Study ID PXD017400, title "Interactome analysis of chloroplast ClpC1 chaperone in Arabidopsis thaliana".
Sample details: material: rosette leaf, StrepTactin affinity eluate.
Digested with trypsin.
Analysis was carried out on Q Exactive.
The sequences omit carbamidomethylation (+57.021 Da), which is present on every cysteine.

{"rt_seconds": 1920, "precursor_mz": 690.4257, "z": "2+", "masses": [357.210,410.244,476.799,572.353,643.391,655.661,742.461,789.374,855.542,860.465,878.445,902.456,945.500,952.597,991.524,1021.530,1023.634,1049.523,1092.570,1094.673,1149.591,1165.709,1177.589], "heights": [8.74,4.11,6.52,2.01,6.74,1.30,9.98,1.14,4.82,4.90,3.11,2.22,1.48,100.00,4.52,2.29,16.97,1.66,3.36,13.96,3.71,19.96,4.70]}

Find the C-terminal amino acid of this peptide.
The residue is arginine (R).

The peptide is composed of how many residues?
A total of 14 residues.

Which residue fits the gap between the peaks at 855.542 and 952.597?
The spacing comes out at 97.055. That corresponds to proline (P), residue mass 97.053.

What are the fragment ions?
572.353 (y5); 643.391 (y6); 742.461 (y7); 855.542 (y8); 952.597 (y9); 476.799 (y9^2); 1023.634 (y10); 1094.673 (y11); 1165.709 (y12); 410.244 (b5-H2O)

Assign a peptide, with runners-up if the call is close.
TLAAAPIVANAIVR (0.99)